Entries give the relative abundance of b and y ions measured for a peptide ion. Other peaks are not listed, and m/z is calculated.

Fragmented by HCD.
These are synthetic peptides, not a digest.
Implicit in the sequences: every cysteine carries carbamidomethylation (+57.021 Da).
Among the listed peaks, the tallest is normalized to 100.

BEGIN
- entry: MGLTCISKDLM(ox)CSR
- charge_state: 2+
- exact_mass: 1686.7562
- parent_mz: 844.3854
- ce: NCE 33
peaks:
1386.617 / 15.15% (y(11))
1285.570 / 33.33% (y(10))
1125.539 / 42.43% (y(9))
1119.554 / 6.06% (b(10))
1012.455 / 100.00% (y(8))
1006.470 / 18.18% (b(9))
925.423 / 27.27% (y(7))
891.443 / 3.03% (b(8))
797.328 / 39.40% (y(6))
778.865 / 21.22% (y(13)++)
763.348 / 6.06% (b(7))
750.354 / 15.15% (y(12)++)
693.812 / 54.54% (y(11)++)
682.301 / 39.40% (y(5))
676.316 / 9.09% (b(6))
643.289 / 24.24% (y(10)++)
569.217 / 12.12% (y(4))
563.232 / 21.22% (b(5))
506.731 / 3.03% (y(8)++)
422.182 / 21.22% (y(3))
403.201 / 30.30% (b(4))
302.153 / 39.40% (b(3))
262.151 / 9.09% (y(2))
189.069 / 42.43% (b(2))
175.119 / 21.22% (y(1))
END

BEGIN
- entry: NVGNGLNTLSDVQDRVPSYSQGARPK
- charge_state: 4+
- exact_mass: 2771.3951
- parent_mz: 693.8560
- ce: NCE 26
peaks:
1194.617 / 1.47% (y(22)++)
1109.564 / 33.81% (y(20)++)
1090.564 / 14.71% (y(10))
1085.522 / 1.47% (b(11))
1052.543 / 20.59% (y(19)++)
1002.019 / 27.93% (y(18)++)
993.511 / 4.41% (y(9))
945.477 / 73.54% (y(17)++)
933.969 / 1.47% (b(18)++)
906.479 / 1.47% (y(8))
901.961 / 19.12% (y(16)++)
890.453 / 26.46% (b(17)++)
886.791 / 2.94% (y(25)+++)
853.768 / 100.00% (y(24)+++)
844.447 / 16.17% (y(15)++)
841.926 / 1.47% (b(16)++)
834.761 / 13.23% (y(23)+++)
796.747 / 20.59% (y(22)+++)
794.913 / 16.17% (y(14)++)
777.740 / 8.83% (y(21)+++)
770.379 / 2.94% (b(8))
743.416 / 7.35% (y(7))
740.045 / 26.46% (y(20)+++)
730.884 / 7.35% (y(13)++)
702.031 / 8.83% (y(19)+++)
673.370 / 10.30% (y(12)++)
668.348 / 8.83% (y(18)+++)
656.384 / 7.35% (y(6))
630.654 / 5.88% (y(17)+++)
563.301 / 4.41% (y(15)+++)
555.289 / 2.94% (b(6))
545.786 / 16.17% (y(10)++)
528.325 / 16.17% (y(5))
471.304 / 2.94% (y(4))
442.204 / 2.94% (b(5))
385.183 / 4.41% (b(4))
372.212 / 4.41% (y(7)++)
271.140 / 8.83% (b(3))
244.166 / 4.41% (y(2))
214.119 / 61.77% (b(2))
136.074 / 7.35% (imm Y)
END

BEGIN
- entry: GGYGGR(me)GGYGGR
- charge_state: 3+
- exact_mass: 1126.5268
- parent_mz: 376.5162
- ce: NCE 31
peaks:
676.316 / 3.00% (b(8))
619.295 / 2.00% (b(7))
566.268 / 9.00% (y(6))
562.273 / 1.00% (b(6))
535.760 / 1.00% (y(11)++)
509.247 / 2.00% (y(5))
507.249 / 17.00% (y(10)++)
452.225 / 1.00% (y(4))
425.718 / 100.00% (y(9)++)
397.207 / 9.00% (y(8)++)
289.162 / 3.00% (y(3))
175.119 / 3.00% (y(1))
115.050 / 5.00% (b(2))
END

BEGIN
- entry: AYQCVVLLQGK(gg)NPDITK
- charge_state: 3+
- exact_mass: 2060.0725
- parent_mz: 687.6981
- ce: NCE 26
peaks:
1538.890 / 2.00% (y(13))
1439.822 / 6.00% (y(12))
1340.753 / 16.00% (y(11))
1227.669 / 21.00% (y(10))
1114.585 / 31.01% (y(9))
1075.560 / 1.00% (b(9))
995.525 / 3.00% (y(16)++)
986.527 / 62.01% (y(8))
947.502 / 6.00% (b(8))
929.505 / 13.00% (y(7))
913.993 / 79.00% (y(15)++)
849.964 / 100.00% (y(14)++)
834.418 / 15.00% (b(7))
769.949 / 37.99% (y(13)++)
720.414 / 56.98% (y(12)++)
687.864 / 17.00% (b(11)++)
687.367 / 39.99% (y(6))
670.880 / 54.98% (y(11)++)
622.265 / 13.00% (b(5))
614.338 / 48.00% (y(10)++)
573.324 / 46.00% (y(5))
557.796 / 22.00% (y(9)++)
523.197 / 10.00% (b(4))
493.767 / 18.99% (y(8)++)
476.271 / 3.00% (y(4))
465.256 / 5.00% (y(7)++)
363.166 / 27.00% (b(3))
361.245 / 11.00% (y(3))
248.160 / 24.00% (y(2))
235.108 / 47.00% (b(2))
147.113 / 7.00% (y(1))
END

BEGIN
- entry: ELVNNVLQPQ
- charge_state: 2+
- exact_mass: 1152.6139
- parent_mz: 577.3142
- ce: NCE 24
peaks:
911.495 / 5.00% (y(8))
910.499 / 12.00% (b(8))
782.441 / 6.00% (b(7))
669.357 / 9.00% (b(6))
570.288 / 4.00% (b(5))
485.272 / 1.00% (y(4))
456.245 / 1.00% (b(4))
372.188 / 3.00% (y(3))
244.129 / 100.00% (y(2))
243.134 / 3.00% (b(2))
147.076 / 7.00% (y(1))
END

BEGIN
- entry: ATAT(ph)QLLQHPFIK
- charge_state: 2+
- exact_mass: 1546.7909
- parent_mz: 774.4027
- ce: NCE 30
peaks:
1123.662 / 15.00% (y(9))
1044.487 / 17.00% (b(9))
995.604 / 56.01% (y(8))
882.520 / 75.98% (y(7))
769.436 / 23.00% (y(6))
641.377 / 48.00% (y(5))
504.318 / 100.00% (y(4))
407.265 / 9.00% (y(3))
260.197 / 12.00% (y(2))
173.092 / 14.00% (b(2))
147.113 / 20.00% (y(1))
END

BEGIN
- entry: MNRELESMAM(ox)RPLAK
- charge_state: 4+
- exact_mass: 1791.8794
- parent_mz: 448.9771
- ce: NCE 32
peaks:
860.393 / 19.36% (b(7))
802.460 / 51.61% (y(7))
773.361 / 25.81% (b(6))
731.423 / 24.19% (y(6))
696.355 / 4.84% (y(12)++)
644.318 / 62.89% (b(5))
631.833 / 6.45% (y(11)++)
584.388 / 17.74% (y(5))
575.291 / 29.03% (y(10)++)
554.620 / 74.17% (y(14)+++)
531.234 / 83.89% (b(4))
516.606 / 9.68% (y(13)+++)
510.770 / 91.94% (y(9)++)
467.254 / 38.72% (y(8)++)
428.287 / 30.64% (y(4))
402.192 / 14.51% (b(3))
401.734 / 70.95% (y(7)++)
387.184 / 8.06% (b(6)++)
366.215 / 11.29% (y(6)++)
331.234 / 4.84% (y(3))
322.663 / 8.06% (b(5)++)
311.838 / 4.84% (y(8)+++)
266.121 / 22.58% (b(4)++)
246.091 / 4.84% (b(2))
218.150 / 56.45% (y(2))
147.113 / 100.00% (y(1))
END

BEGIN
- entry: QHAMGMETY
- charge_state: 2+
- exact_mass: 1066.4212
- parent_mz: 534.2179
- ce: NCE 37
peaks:
886.355 / 1.00% (b(8))
785.307 / 9.00% (b(7))
656.264 / 18.99% (b(6))
525.224 / 20.00% (b(5))
468.202 / 4.00% (b(4))
337.162 / 32.01% (b(3))
283.129 / 39.99% (y(2))
266.125 / 27.00% (b(2))
182.081 / 100.00% (y(1))
END

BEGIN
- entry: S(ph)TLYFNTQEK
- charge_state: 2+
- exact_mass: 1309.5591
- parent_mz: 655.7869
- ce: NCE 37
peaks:
1042.520 / 9.00% (y(8))
929.436 / 100.00% (y(7))
766.373 / 79.98% (y(6))
619.305 / 46.00% (y(5))
505.262 / 49.00% (y(4))
404.214 / 20.00% (y(3))
382.137 / 20.00% (b(3))
276.155 / 18.99% (y(2))
269.053 / 17.00% (b(2))
147.113 / 22.00% (y(1))
END

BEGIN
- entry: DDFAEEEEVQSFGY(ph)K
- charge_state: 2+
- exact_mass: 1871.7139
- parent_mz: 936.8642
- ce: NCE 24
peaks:
1495.599 / 43.99% (y(12))
1424.562 / 54.00% (y(11))
1295.519 / 96.00% (y(10))
1166.477 / 62.01% (y(9))
1064.406 / 49.00% (b(9))
1037.434 / 62.99% (y(8))
965.337 / 52.98% (b(8))
908.391 / 93.99% (y(7))
836.294 / 27.00% (b(7))
821.837 / 28.00% (y(13)++)
809.323 / 60.99% (y(6))
707.252 / 46.00% (b(6))
681.264 / 100.00% (y(5))
594.232 / 24.00% (y(4))
578.209 / 64.99% (b(5))
449.167 / 60.01% (b(4))
447.164 / 93.02% (y(3))
378.130 / 89.99% (b(3))
147.113 / 43.99% (y(1))
END

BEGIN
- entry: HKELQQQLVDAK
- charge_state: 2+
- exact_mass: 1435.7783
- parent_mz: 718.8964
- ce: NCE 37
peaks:
1299.727 / 13.00% (y(11))
1219.643 / 10.00% (b(10))
1171.632 / 34.01% (y(10))
1104.616 / 10.00% (b(9))
1042.589 / 18.01% (y(9))
1005.548 / 18.99% (b(8))
929.505 / 15.00% (y(8))
892.464 / 25.00% (b(7))
801.446 / 11.00% (y(7))
764.405 / 12.00% (b(6))
673.388 / 10.00% (y(6))
636.346 / 17.00% (b(5))
545.329 / 29.00% (y(5))
503.277 / 16.00% (b(8)++)
446.735 / 17.00% (b(7)++)
432.245 / 31.01% (y(4))
395.204 / 20.00% (b(3))
382.706 / 9.00% (b(6)++)
333.177 / 50.00% (y(3))
266.161 / 75.00% (b(2))
218.150 / 100.00% (y(2))
147.113 / 54.00% (y(1))
END